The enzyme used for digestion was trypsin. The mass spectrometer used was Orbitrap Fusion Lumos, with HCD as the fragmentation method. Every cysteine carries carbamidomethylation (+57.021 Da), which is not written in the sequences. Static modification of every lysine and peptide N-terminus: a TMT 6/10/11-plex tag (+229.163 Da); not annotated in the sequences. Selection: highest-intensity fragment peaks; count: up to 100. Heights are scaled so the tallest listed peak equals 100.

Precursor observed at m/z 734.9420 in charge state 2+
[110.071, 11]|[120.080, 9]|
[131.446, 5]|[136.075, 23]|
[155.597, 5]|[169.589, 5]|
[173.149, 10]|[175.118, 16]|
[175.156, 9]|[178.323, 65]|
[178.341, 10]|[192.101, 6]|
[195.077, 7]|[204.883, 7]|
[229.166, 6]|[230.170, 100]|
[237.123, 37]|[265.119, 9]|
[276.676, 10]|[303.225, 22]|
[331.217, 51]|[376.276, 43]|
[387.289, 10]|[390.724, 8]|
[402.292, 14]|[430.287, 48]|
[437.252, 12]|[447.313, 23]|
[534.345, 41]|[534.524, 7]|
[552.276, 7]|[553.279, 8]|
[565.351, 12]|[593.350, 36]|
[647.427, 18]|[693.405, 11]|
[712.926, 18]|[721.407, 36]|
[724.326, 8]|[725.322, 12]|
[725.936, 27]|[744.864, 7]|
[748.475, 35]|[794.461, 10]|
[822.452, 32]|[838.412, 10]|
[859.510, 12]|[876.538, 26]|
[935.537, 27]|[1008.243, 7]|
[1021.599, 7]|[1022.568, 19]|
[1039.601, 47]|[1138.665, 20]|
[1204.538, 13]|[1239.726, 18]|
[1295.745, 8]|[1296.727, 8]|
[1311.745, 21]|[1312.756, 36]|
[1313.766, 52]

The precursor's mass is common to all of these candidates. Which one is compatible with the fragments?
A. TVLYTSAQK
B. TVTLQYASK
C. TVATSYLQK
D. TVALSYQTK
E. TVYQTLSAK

Candidate E. b and y ions that find a matching peak: 5 for A, 7 for B, 5 for C, 5 for D and 15 for E.

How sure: firm, 99%
Ions assigned: 230.170 = intact tag | 331.217 = b1 | 430.287 = b2 | 1039.601 = y7 | 376.276 = y1 | 534.345 = y3 | 593.350 = b3 | 721.407 = b4 | 748.475 = y5 | 822.452 = b5 | 725.936 = p-H2O^2 | 935.537 = b6 | 876.538 = y6 | 136.075 = imm(Y) | 447.313 = y2 | 303.225 = a1 | 1138.665 = y8 | 1022.568 = b7 | 647.427 = y4 | 402.292 = a2 | 859.510 = y6-NH3 | 565.351 = a3 | 794.461 = a5 | 1021.599 = y7-H2O